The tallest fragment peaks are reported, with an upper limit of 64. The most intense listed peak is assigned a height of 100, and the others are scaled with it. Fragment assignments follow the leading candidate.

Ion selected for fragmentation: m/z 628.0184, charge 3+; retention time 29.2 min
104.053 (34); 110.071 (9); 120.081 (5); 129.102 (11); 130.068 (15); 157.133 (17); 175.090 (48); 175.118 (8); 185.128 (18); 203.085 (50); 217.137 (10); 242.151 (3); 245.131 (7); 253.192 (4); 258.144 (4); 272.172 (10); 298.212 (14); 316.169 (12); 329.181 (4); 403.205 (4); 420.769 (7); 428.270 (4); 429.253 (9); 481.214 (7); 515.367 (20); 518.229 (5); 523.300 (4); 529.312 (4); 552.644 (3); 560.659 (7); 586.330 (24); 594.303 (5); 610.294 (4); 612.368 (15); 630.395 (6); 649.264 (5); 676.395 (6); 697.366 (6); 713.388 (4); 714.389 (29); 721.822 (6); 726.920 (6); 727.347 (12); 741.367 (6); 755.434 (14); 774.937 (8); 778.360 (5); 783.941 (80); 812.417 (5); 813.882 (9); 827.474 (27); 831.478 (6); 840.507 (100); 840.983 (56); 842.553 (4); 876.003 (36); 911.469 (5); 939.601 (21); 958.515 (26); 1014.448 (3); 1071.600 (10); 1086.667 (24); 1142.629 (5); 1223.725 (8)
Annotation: y1+ +R (175.118) | y4+ +KVI (515.367) | y5+ +D (630.395) | y7++ +PL (420.769) | y8+ +V (939.601) | y9+ +F (1086.667) | y10+ +H (1223.725) | y10++ (612.368) | y12++ +GA (676.395) | y13++ +T (726.920) | y14++ +G (755.434) | y15++ +G (783.941) | y16+++ +L (560.659) | y17++ +A (876.003) | b2+ +MA (203.085) | b3+ +L (316.169) | y15-H2O++ (774.937) | y16-H2O++ (831.478) | b9-H2O+ (778.360) | a2+ (175.090) | AL-CO internal (157.133) | AL internal (185.128) | ALG internal (242.151) | LGGT internal (329.181) | imm M (104.053) | imm H (110.071) | imm F (120.081)
Possible peptides:
1. MALGGTGAHFVPLDKVIR - high
Modifications: none; Chemical formula: C85H140N24O22S; Monoisotopic mass: 1881.0295 Da; Mass error: +2.1 ppm; Share of listed intensity explained: 51%; Source protein: L-serine dehydratase (Amuc_1268, B2URK8); Species: Akkermansia muciniphila

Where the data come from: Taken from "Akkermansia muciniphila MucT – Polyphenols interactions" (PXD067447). The sample was sourced from Akkermansia muciniphila ATCC BAA-835. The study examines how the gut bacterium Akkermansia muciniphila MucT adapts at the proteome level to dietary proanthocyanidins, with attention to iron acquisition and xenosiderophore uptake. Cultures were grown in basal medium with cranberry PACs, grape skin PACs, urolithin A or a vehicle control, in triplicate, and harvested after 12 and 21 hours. Sample conditions: strain: MucT (ATCC BAA-835); material: cells; medium: basal medium; treatment: vehicle control; time: 21 h. Protease for the digest: trypsin. Instrument: Orbitrap Exploris 480 (fragmentation by HCD).